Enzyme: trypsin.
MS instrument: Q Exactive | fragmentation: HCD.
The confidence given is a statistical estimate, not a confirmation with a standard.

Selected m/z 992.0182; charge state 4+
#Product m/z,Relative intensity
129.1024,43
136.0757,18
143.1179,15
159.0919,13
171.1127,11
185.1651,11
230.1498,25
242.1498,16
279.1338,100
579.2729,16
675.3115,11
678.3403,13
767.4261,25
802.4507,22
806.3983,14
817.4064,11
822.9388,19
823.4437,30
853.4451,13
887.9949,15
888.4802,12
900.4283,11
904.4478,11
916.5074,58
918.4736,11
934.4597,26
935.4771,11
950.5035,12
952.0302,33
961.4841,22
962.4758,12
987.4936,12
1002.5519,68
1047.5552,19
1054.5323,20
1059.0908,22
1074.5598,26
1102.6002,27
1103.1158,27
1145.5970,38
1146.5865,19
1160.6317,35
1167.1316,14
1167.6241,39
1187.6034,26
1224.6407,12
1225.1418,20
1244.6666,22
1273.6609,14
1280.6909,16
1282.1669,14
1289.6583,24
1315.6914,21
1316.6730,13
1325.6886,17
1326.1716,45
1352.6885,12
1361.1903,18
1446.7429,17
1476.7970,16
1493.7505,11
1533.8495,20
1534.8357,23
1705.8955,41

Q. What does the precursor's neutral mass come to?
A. 3964.044 Da; that is (m/z − 1.00728) times 4.

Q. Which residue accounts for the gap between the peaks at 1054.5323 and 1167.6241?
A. A difference of 113.0918 is observed; it matches leucine or isoleucine (L/I), residue mass 113.0841.

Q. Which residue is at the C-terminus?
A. Lysine, symbol K.

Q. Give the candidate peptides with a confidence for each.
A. TKPTTNNFGIAVASDDESLTAGIQGPVLLHDHYLIEK (very likely)

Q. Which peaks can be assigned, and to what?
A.
129.1024 y1-H2O
136.0757 Y immonium
143.1179 GI-CO internal
171.1127 GI internal
230.1498 b2
242.1498 IQ internal
675.3115 PTTNNF internal
767.4261 y13++
802.4507 y6
822.9388 y14-NH3++
823.4437 y14-NH3++ isotope
887.9949 y15++
904.4478 b8
916.5074 y16++
952.0302 y17++
961.4841 b9
987.4936 precursor-H2O++++
1002.5519 y18++
1054.5323 y8
1059.0908 y19++
1074.5598 b10
1102.6002 y20++
1145.5970 b11
1167.1316 y21++
1167.6241 y9
1224.6407 y22++
1225.1418 y22++ isotope
1244.6666 b12
1273.6609 b36+++
1280.6909 y10
1282.1669 y23++
1315.6914 b13
1316.6730 y24-H2O++
1325.6886 y24++
1352.6885 y25-NH3++
1361.1903 y25++
1476.7970 y12
1533.8495 y13

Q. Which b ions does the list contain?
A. b2, b8, b9, b10, b11, b12, b13 and b36.

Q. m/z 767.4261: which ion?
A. m/z 767.4261 is labelled y13++, which refers to the last 13 residues (GPVLLHDHYLIEK), charge 2+.

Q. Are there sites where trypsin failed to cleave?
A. The peptide contains none.

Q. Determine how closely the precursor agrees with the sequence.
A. Since the calculated m/z is 992.0127, the error works out to +5.5 ppm.